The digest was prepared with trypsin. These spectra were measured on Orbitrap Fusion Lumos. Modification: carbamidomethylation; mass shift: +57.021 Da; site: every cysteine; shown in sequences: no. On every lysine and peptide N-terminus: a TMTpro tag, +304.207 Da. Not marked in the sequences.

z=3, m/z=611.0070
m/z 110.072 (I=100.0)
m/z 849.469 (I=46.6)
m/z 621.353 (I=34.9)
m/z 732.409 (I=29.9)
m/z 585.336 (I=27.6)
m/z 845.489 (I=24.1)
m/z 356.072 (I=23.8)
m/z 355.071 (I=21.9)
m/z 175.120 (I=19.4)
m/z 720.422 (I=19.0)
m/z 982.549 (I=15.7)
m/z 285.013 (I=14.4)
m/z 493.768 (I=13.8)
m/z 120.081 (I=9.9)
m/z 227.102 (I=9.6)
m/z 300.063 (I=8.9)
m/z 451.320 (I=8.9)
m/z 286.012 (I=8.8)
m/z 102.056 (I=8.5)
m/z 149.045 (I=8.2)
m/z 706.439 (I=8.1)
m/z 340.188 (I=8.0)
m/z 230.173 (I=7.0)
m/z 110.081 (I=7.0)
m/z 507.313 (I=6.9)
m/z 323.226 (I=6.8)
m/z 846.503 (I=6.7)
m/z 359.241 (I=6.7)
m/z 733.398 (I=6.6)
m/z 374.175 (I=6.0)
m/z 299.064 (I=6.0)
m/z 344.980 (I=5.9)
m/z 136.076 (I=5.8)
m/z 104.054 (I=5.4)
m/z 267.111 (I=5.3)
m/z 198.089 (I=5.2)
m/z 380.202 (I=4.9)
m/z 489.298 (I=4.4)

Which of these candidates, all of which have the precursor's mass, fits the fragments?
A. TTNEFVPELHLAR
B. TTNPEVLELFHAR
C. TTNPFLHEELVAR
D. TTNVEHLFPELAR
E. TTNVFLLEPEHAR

Candidate D. Matches (b and y ions) = 4 for A, 3 for B, 3 for C, 11 for D and 4 for E.

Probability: 0.99
Explained peaks: 175.120: y(1) | 359.241: y(3) | 585.336: y(5) | 732.409: y(6) | 845.489: y(7) | 982.549: y(8) | 507.313: b(2) | 621.353: b(3) | 720.422: b(4) | 849.469: b(5) | 493.768: b(6)²⁺ | 489.298: b(2)-H2O | 227.102: internal PE | 267.111: internal EH | 340.188: internal PEL | 102.056: imm. E | 110.072: imm. H | 120.081: imm. F